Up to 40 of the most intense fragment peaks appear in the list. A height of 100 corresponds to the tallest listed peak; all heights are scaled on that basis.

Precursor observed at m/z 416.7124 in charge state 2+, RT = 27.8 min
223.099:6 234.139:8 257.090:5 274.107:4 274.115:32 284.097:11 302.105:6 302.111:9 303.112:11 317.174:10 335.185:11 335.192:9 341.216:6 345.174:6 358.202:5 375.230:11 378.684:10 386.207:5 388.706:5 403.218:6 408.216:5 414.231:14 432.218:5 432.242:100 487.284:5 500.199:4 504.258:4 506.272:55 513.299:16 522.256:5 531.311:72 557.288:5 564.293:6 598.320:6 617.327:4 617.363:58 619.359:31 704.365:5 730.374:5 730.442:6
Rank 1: DWVPTSK
Assignment confidence: probable
Other contenders: n/a
Chemical formula: C38H57N9O12
Bond coverage: 3 of 6
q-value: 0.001
From protein: Branched-chain-amino-acid aminotransferase (NEF87_001448, A0ABY6HNS4)
Protein's organism: Candidatus Lokiarchaeum
Peak assignments: 432.242 y4 | 531.311 y5 | 274.115 a2 | 513.299 y5-H2O | 414.231 y4-H2O | 302.111 b2 | 335.192 y3

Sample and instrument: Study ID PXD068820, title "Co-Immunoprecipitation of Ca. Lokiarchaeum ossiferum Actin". Species of origin: Candidatus Lokiarchaeum ossiferum. Conditions of this sample: material: formaldehyde-crosslinked cell lysate; treatment: anti-Lokiactin antibody pull-down; extract: immunoprecipitation, on-bead digest. The peptides come from proteins digested with trypsin. MS used: timsTOF HT.